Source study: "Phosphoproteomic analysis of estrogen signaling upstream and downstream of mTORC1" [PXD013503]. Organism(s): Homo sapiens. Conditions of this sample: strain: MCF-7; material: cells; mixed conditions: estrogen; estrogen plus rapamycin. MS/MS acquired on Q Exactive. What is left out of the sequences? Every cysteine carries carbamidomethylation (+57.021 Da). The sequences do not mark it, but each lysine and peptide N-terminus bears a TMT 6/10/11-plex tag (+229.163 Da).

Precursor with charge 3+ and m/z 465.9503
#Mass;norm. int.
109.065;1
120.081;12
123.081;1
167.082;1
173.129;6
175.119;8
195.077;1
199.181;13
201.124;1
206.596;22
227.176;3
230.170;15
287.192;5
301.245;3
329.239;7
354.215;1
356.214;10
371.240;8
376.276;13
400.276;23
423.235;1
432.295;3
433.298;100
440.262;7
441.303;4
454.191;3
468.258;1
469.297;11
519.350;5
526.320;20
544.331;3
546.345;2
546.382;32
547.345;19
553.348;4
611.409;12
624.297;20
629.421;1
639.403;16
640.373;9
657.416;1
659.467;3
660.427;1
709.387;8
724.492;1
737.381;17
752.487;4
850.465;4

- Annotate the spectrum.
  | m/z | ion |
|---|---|
| 376.276 | y1 |
| 433.298 | y2 |
| 546.382 | y3 |
| 659.467 | y4 |
| 287.192 | b1 |
| 454.191 | b2 |
| 624.297 | b4 |
| 737.381 | b5 |
| 850.465 | b6 |
| 356.214 | b2-H3PO4 |
| 469.297 | b3-H3PO4 |
| 526.320 | b4-H3PO4 |
| 639.403 | b5-H3PO4 |
| 752.487 | b6-H3PO4 |
| 709.387 | a5 |
| 199.181 | internal LL-CO |
| 227.176 | internal LL |
| 230.170 | intact tag |

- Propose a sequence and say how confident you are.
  {"GS[Phospho]IGLLLGK": 0.99}

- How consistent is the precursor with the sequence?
  From the calculated m/z, 465.9507, an error of -0.9 ppm follows.

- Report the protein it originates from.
  Angiomotin-like protein 1 (AMOTL1, Q8IY63), residues 827 to 835.

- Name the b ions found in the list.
  b1, b2, b4, b5 and b6.